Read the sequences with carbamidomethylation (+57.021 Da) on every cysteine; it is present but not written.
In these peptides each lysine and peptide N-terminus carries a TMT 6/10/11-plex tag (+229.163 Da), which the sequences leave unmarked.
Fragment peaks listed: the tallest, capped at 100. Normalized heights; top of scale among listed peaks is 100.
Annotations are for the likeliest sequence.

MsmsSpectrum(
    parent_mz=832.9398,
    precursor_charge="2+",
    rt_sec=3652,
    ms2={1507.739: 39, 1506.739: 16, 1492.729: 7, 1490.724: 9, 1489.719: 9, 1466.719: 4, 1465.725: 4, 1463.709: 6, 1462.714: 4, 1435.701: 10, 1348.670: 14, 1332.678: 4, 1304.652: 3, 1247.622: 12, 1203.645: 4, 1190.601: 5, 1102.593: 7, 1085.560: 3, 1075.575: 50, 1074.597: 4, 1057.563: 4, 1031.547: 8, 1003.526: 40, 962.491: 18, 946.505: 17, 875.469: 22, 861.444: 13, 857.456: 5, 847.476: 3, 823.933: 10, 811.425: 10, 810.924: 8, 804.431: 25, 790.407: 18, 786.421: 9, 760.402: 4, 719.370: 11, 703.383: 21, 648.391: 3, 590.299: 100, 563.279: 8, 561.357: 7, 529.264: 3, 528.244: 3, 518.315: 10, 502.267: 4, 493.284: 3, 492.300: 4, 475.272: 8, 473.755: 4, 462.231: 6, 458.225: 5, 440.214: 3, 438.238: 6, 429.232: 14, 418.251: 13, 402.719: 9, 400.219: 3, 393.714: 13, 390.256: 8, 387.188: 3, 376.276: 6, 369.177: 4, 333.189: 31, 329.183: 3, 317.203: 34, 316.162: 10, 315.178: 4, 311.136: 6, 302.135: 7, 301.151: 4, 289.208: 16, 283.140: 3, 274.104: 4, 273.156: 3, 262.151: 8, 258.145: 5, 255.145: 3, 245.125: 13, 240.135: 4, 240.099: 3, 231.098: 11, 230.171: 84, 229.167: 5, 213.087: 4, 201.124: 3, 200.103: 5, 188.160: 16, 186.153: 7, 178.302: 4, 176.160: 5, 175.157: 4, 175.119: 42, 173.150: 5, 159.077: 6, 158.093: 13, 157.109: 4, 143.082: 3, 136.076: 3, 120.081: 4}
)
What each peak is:
175.119,y1 +R
262.151,y2 +S
333.189,y3 +A
462.231,y4 +E
563.279,y5 +T
719.370,y7 +GV
790.407,y8 +A
861.444,y9 +A
962.491,y10 +T
1075.575,y11 +I
1190.601,y12 +D
1247.622,y13 +G
1348.670,y14 +T
317.203,b1 +S
418.251,b2 +T
475.272,b3 +G
590.299,b4 +D
703.383,b5 +I
804.431,b6 +T
875.469,b7 +A
946.505,b8 +A
1003.526,b9 +G
1102.593,b10 +V
1203.645,b11 +T
1332.678,b12 +E
157.109,y1-H2O
158.093,y1-NH3
245.125,y2-NH3
315.178,y3-H2O
316.162,y3-NH3
1057.563,y11-H2O
786.421,b6-H2O
857.456,b7-H2O
289.208,a1
390.256,a2
847.476,a7
1074.597,a10
823.933,parent-H2O²⁺
143.082,internal AA
159.077,internal TG
200.103,internal AAG
201.124,internal VT
213.087,internal TE-H2O
231.098,internal TE
240.135,internal GVT-H2O
258.145,internal GVT
274.104,internal TGD
301.151,internal TAAG
302.135,internal TEA
329.183,internal AGVT
387.188,internal TGDI
230.171,cleaved tag
Plausible peptides:
1. STGDITAAGVTEASR (99%)
Calculated monoisotopic mass: 1663.8580 Da
Mass error: +4.2 ppm
Intensity explained: 71%
Bond coverage: 14 of 14
Residues the ladder does not order: none

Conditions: organism=Mus musculus. The sample: material: spinal cord, Triton X-100 insoluble fraction; extract: 0.5% Triton X-100 insoluble fraction. Proteins were digested with trypsin. The mass spectrometer used for acquisition was Orbitrap Fusion Lumos.